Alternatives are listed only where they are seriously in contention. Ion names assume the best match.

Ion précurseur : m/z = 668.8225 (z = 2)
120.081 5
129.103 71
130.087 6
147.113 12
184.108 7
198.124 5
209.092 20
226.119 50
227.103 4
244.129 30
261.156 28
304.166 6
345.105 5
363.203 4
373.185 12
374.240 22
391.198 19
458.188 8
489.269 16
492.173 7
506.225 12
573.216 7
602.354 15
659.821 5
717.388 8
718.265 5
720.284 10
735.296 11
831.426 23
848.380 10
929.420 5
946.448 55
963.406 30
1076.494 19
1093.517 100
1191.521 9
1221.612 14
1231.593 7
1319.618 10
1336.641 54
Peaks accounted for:
mz,ion
120.081,imm. F
129.103,y1-H2O
130.087,y1-NH3
147.113,y1
226.119,b2-H2O
227.103,b2-NH3
244.129,b2
261.156,y2
345.105,DND internal
363.203,a3
373.185,b3-H2O
374.240,y3
391.198,b3
458.188,DNDL internal
489.269,y4
492.173,FDND internal
506.225,b4
602.354,y5
659.821,parent-H2O 2+
718.265,b6-NH3
735.296,b6
831.426,y7
848.380,b7
929.420,y8-NH3
946.448,y8
963.406,b8
1076.494,b9
1093.517,y9
1221.612,y10
1336.641,parent
Proposed peptides:
- DKFDNDLDLNK (99%)
Chemical formula: C57H89N15O22
Explained intensity: 88%
Bonds covered: 9 of 10
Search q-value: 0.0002
Measured neutral mass: 1335.630 Da

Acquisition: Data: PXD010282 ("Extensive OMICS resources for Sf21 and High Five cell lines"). Species in the dataset: Spodoptera frugiperda and Trichoplusia ni. The peptides result from digestion with trypsin. Multiply charged fragments may be listed at their singly charged m/z, since the data were charge-deconvoluted.